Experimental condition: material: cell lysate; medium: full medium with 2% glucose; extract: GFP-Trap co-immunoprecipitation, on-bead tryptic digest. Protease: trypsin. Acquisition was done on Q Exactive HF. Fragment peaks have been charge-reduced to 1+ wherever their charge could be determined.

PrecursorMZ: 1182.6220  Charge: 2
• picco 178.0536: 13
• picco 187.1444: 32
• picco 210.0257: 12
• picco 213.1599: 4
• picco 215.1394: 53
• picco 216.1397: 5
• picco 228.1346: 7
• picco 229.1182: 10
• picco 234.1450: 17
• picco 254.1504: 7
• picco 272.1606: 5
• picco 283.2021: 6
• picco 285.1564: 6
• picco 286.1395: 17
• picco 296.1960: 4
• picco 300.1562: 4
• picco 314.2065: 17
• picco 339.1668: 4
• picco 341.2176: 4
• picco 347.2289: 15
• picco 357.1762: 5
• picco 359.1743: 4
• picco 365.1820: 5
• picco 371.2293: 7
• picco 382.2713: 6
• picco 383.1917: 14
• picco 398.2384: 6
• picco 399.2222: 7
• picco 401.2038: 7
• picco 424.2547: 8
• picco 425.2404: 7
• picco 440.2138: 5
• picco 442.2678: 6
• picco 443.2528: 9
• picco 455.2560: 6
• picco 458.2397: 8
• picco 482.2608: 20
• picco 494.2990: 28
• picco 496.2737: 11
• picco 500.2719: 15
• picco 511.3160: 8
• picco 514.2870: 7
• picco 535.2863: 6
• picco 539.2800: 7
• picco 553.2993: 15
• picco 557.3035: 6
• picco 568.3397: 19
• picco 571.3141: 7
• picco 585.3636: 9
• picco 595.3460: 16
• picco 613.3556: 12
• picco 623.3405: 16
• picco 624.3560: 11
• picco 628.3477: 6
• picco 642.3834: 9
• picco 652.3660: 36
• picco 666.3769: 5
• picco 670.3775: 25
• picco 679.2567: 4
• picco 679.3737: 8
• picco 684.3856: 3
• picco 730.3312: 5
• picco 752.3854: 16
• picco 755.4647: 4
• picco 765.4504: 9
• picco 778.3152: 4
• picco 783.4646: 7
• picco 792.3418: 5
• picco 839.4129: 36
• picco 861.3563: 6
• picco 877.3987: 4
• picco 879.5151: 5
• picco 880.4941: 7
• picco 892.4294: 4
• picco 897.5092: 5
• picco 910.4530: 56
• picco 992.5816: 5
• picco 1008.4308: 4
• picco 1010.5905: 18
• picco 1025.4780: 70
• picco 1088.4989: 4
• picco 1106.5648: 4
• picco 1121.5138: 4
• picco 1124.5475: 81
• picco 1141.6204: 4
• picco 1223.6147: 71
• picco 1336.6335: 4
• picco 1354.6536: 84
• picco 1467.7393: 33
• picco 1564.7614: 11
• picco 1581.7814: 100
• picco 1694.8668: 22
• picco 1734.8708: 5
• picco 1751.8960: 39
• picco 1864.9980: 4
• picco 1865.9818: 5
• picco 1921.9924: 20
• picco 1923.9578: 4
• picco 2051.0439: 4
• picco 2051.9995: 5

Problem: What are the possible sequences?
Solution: TLVEGLGINLMVVDASEEFLSK
Confidence: secure

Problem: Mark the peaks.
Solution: a2+ (187.1444); LV internal (213.1599); b2+ (215.1394); IN internal (228.1346); VE internal (229.1182); y2+ (234.1450); GIN internal (285.1564); VEG internal (286.1395); b3-H2O+ (296.1960); EGL internal (300.1562); b3+ (314.2065); INL internal (341.2176); y3+ (347.2289); EGLG internal (357.1762); NLM internal (359.1743); LGIN internal (398.2384); LVEG internal (399.2222); b4-H2O+ (425.2404); b4+ (443.2528); b5-H2O+ (482.2608); y4+ (494.2990); b5+ (500.2719); a6+ (585.3636); b6-H2O+ (595.3460); b6+ (613.3556); y5+ (623.3405); a7+ (642.3834); b7-H2O+ (652.3660); b7+ (670.3775); y6+ (752.3854); a8+ (755.4647); b8-H2O+ (765.4504); b8+ (783.4646); y7+ (839.4129); b9+ (897.5092); y8+ (910.4530); b10-H2O+ (992.5816); b10+ (1010.5905); y9+ (1025.4780); y10+ (1124.5475); b11+ (1141.6204); y11+ (1223.6147); y12-H2O+ (1336.6335); y12+ (1354.6536); y13+ (1467.7393); y14-NH3+ (1564.7614); y14+ (1581.7814); y15+ (1694.8668); y16-NH3+ (1734.8708); y16+ (1751.8960); y18+ (1921.9924); y19+ (2051.0439)